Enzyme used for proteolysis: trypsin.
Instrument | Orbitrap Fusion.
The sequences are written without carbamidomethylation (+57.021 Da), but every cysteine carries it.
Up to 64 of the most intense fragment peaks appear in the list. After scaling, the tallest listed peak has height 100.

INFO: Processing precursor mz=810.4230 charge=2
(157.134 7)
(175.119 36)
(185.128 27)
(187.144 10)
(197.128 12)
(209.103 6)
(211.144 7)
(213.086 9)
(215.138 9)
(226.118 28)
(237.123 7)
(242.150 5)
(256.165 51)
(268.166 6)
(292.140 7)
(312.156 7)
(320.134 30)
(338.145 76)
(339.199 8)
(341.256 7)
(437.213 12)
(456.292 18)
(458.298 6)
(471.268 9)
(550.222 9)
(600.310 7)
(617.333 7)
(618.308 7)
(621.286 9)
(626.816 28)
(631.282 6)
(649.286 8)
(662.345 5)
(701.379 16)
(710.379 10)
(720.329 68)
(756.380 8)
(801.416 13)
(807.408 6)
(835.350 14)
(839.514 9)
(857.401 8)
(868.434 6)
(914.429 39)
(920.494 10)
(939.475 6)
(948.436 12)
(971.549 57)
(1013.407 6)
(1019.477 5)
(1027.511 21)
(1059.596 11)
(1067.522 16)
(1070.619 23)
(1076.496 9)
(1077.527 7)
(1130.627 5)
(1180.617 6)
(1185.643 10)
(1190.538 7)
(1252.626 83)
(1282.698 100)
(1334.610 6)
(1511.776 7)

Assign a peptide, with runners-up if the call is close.
EAHPDVPIVTASLDR - very strong, 99%

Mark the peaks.
175.119: y1
662.345: y6
971.549: y9
1070.619: y10
1185.643: y11
1282.698: y12
710.379: y13 2+
338.145: b3
550.222: b5
649.286: b6
701.379: y13-H2O 2+
320.134: b3-H2O
631.282: b6-H2O
600.310: b12-H2O 2+
801.416: prec-H2O 2+
312.156: int PDV
Another precursor seems to contribute: LTAGSNGALDPADFDR [z=2] - b2 215.138, y3 437.213, y6 720.329, y7 835.350, y8 948.436, y9 1019.477, y10 1076.496, y11 1190.538